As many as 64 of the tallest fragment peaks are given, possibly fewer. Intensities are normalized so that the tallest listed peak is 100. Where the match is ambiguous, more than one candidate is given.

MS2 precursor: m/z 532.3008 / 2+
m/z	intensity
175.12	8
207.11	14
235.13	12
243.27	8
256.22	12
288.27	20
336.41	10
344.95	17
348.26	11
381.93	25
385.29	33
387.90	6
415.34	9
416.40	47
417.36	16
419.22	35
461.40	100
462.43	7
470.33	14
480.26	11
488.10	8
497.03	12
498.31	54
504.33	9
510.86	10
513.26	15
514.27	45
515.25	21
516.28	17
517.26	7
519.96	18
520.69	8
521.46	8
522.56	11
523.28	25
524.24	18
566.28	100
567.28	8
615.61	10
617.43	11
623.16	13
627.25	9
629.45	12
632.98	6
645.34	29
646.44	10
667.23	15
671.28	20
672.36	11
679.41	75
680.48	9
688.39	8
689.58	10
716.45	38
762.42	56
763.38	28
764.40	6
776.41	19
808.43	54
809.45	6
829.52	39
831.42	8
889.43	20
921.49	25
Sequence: AALEIFMLR
Reliability: 99%
Not ruled out: -
Mods: none
Formula: C49H82N12O12S
Calculated monoisotopic mass: 1062.5896 Da
Explained intensity: 50%
Bonds covered: 7 of 8
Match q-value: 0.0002
Precursor neutral mass: 1062.587 Da
Residues whose order the peaks leave open: none
Annotation:
y1: 175.12
b3: 256.22
y2: 288.27
b4: 385.29
y3: 419.22
y7²⁺: 461.40
a5: 470.33
b5-H2O: 480.26
b5: 498.31
precursor-H2O²⁺: 523.28
y4: 566.28
y4 M+1: 567.28
b6-H2O: 627.25
b6: 645.34
b6 M+1: 646.44
y5: 679.41
y5 M+1: 680.48
b7: 776.41
y6: 808.43
y6 M+1: 809.45
b8: 889.43
y7: 921.49

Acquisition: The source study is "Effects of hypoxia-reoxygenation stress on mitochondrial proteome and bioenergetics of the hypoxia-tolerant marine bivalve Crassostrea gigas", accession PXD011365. Sampled organism(s): Magallana gigas. Digest: trypsin. Fragment m/z values are accurate only to about 0.5.